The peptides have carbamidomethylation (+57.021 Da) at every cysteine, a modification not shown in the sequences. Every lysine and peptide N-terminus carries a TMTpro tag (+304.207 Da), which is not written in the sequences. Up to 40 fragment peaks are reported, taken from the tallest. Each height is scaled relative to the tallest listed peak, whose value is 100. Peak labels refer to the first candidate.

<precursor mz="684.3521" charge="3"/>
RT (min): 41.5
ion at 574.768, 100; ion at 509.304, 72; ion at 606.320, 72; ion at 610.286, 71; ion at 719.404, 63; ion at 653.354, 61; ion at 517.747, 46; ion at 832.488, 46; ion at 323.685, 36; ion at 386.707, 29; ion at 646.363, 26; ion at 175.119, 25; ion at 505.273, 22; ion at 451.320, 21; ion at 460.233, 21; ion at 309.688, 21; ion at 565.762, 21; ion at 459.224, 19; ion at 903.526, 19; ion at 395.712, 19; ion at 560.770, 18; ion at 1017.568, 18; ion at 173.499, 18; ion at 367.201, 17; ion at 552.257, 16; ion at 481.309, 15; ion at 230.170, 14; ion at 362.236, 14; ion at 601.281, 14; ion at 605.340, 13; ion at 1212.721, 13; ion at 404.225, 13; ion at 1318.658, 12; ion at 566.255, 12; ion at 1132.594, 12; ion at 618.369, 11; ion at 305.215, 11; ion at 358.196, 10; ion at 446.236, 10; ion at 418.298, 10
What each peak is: 175.119 -> y1 +R; 404.225 -> y4 +AAS; 505.273 -> y5 +T; 606.320 -> y6 +T; 719.404 -> y7 +I; 832.488 -> y8 +L; 903.526 -> y9 +A; 1017.568 -> y10 +N; 1132.594 -> y11 +D; 1318.658 -> y13 +GE; 362.236 -> b1 +G; 509.304 -> b2 +F; 646.363 -> b3 +H; 323.685 -> b3++; 367.201 -> b4++ +S; 395.712 -> b5++ +G; 460.233 -> b6++ +E; 517.747 -> b7++ +D; 574.768 -> b8++ +N; 610.286 -> b9++ +A; 358.196 -> b4-H2O++; 386.707 -> b5-H2O++; 565.762 -> b8-H2O++; 566.255 -> b8-NH3++; 601.281 -> b9-H2O++; 481.309 -> a2; 618.369 -> a3; 305.215 -> tag ion
Proposed peptide: GFHSGEDNALITTAASR (99%)
Modifications: only the fixed ones; Chemical formula: C81[13C]7H140N24[15N]2O30; Calculated mass: 2050.0404 Da; Bond coverage: 14 of 16; Precursor neutral mass: 2050.034 Da

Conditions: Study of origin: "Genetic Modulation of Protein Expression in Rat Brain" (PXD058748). Species: Rattus norvegicus. Sample details: material: whole brain. Proteolysis was carried out with trypsin. Which instrument and fragmentation? Orbitrap Fusion and HCD.